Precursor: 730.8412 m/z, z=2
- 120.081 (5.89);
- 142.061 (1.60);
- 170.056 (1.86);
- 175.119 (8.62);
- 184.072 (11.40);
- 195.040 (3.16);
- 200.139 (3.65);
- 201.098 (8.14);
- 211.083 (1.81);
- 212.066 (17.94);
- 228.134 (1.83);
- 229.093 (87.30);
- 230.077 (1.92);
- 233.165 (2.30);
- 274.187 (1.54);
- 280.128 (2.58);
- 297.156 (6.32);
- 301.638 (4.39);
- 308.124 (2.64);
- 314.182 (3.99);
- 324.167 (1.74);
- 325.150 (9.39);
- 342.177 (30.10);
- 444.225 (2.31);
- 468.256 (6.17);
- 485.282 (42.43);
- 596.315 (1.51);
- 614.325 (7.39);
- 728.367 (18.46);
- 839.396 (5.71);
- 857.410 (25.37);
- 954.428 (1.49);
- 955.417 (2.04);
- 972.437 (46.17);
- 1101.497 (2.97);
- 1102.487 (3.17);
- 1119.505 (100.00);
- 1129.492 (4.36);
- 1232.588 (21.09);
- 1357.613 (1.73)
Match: NNIFDENEPNVR
Posterior probability: 0.99
Mods: none; Explained intensity: 91%; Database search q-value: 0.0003
Labelled peaks: 175.12 -> y1 | 274.19 -> y2 | 485.28 -> y4 | 614.33 -> y5 | 728.37 -> y6 | 857.41 -> y7 | 972.44 -> y8 | 1119.51 -> y9 | 1232.59 -> y10 | 229.09 -> b2 | 342.18 -> b3 | 468.26 -> y4-NH3 | 596.32 -> y5-H2O | 839.40 -> y7-H2O | 954.43 -> y8-H2O | 955.42 -> y8-NH3 | 1101.50 -> y9-H2O | 1102.49 -> y9-NH3 | 211.08 -> b2-H2O | 212.07 -> b2-NH3 | 324.17 -> b3-H2O | 325.15 -> b3-NH3 | 201.10 -> a2 | 314.18 -> a3 | 200.14 -> NI-CO internal | 228.13 -> NI internal | 120.08 -> Imm-F

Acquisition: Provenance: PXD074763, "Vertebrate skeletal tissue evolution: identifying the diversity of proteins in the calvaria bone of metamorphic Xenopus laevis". The sample was obtained from Xenopus laevis. Conditions of this sample: material: calvaria bone (frontoparietal); time: stage NF60 (metamorphic tadpole). Enzyme used for proteolysis: trypsin. Acquisition was done on Q Exactive HF-X. Processing: isotope clusters collapsed and converted to charge 1; other peaks left as measured.